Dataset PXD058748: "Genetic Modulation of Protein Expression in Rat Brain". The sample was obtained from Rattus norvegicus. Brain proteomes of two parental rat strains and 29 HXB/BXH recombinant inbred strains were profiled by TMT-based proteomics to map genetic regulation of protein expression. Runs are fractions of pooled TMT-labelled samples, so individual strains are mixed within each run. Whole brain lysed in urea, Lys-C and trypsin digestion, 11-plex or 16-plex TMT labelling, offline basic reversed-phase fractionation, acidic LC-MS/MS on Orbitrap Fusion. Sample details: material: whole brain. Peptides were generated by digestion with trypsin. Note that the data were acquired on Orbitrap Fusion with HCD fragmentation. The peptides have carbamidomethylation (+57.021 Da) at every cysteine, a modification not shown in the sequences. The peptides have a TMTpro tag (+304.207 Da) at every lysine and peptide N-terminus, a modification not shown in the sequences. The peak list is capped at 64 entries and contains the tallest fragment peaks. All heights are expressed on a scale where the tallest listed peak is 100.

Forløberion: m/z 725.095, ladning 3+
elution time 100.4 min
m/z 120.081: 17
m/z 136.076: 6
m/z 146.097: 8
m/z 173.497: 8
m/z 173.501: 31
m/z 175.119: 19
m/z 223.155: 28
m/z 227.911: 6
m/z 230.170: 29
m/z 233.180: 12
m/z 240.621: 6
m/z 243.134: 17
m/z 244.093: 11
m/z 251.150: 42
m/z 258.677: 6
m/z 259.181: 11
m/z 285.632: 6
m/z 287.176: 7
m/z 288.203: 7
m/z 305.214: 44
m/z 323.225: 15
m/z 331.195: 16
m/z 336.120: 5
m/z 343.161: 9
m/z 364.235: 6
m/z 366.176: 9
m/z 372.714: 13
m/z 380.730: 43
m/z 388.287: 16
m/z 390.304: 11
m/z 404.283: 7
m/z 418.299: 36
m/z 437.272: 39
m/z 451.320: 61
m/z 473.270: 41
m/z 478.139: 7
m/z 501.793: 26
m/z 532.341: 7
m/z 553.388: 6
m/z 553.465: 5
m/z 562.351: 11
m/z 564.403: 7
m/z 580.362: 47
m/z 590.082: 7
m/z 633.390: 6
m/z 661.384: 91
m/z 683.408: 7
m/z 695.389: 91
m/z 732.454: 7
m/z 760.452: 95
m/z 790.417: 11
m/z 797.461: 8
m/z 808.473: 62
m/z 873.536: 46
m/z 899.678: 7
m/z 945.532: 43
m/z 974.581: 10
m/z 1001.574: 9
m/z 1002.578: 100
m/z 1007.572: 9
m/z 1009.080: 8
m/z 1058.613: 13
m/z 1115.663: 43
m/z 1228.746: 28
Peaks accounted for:
y1	451.320
y2	580.362
y3	695.389
y4	808.473
y5	945.532
y5++	473.270
y6	1058.613
b1	418.299
b2	532.341
b3	661.384
b4	760.452
b5	873.536
b6	1002.578
b7	1115.663
b8	1228.746
b9++	683.408
b11++	797.461
y2-H2O	562.351
a1	390.304
a3	633.390
a4	732.454
a6	974.581
int. LH-CO	223.155
int. LE	243.134
int. NE	244.093
int. LH	251.150
int. NEV	343.161
int. LLH	364.235
int. HLD	366.176
tag ion	305.214
Hits:
1) INEVLELLHLDEK [0.99]
Modifications: only the fixed ones
Molecular formula: C86[13C]14H167N19[15N]4O29
Calculated mass: 2172.2651 Da
Residues whose order the peaks leave open: none